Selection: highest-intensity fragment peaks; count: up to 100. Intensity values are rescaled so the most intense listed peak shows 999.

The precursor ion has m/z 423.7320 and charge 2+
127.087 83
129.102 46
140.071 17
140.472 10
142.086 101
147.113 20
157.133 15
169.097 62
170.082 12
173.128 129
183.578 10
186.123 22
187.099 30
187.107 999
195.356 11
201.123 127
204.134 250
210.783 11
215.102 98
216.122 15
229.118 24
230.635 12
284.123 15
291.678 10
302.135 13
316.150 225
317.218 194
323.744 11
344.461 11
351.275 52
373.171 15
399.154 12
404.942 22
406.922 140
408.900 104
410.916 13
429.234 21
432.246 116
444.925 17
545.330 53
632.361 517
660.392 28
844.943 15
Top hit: DVSLDIGK (99%)
PTMs: none
Precursor error: -0.0 ppm
Bonds covered: 6 of 7
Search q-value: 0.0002
Protein: Phosphate ABC transporter ATP-binding protein (THSYN_05745, A0A2K8U4J4)
Protein positions: 57-64
Measured neutral mass: 845.449 Da
Order not fixed by the main ion series: D1-V2
Ion assignments:
129.102  y1-H2O
147.113  y1
173.128  internal-SL-CO
186.123  y2-H2O
187.107  a2
201.123  internal-SL
204.134  y2
215.102  b2
229.118  internal-LD
284.123  b3-H2O
302.135  b3
316.150  internal-SLD
317.218  y3
429.234  internal-SLDI
432.246  y4
545.330  y5
632.361  y6

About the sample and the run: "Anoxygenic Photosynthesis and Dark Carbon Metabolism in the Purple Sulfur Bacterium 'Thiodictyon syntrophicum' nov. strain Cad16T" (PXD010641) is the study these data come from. Sample organism: Candidatus Thiodictyon syntrophicum str. Cad16. Protease: trypsin. MS2 spectra: HCD, acquired on Q Exactive.